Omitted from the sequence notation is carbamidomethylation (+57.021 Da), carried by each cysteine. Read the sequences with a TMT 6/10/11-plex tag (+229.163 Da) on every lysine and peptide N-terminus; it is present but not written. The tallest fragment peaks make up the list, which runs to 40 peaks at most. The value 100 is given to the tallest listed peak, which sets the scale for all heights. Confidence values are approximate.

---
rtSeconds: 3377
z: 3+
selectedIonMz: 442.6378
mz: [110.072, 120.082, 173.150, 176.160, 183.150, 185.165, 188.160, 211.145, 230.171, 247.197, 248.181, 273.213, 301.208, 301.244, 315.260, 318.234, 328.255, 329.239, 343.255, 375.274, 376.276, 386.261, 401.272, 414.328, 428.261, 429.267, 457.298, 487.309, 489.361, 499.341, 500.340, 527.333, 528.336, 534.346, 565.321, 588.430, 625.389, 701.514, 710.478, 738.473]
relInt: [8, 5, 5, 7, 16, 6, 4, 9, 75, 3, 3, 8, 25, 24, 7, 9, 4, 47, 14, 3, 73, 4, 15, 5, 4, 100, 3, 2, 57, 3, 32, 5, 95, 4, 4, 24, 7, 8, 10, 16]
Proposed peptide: AQVPLVIK
Chance of being right: 0.99
Next best: none in contention
Modified residues: only the fixed ones
Chemical formula: C57[13C]8H114N12[15N]2O14
Precursor mass error: +5.1 ppm
Backbone bonds with an ion: 7 of 7
Source protein: Cullin-associated NEDD8-dissociated protein 2 (Cand2, Q6ZQ73)
Location: 431-438
Organism: Mus musculus
Precursor neutral mass: 1324.892 Da
Interpreted peaks: internal PL-CO 183.15; internal PL 211.15; whole tag 230.17; a_1 273.21; b_1 301.21; y_1 376.28; a_2 401.27; b_2 429.27; y_2 489.36; a_3 500.34; b_3 528.34; y_3 588.43; b_4 625.39; y_4 701.51; a_5 710.48; b_5 738.47

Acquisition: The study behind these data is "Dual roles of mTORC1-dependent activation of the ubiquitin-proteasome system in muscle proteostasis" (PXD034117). The sample analysed here came from Mus musculus. Proteolysis: trypsin. Measured on Q Exactive HF.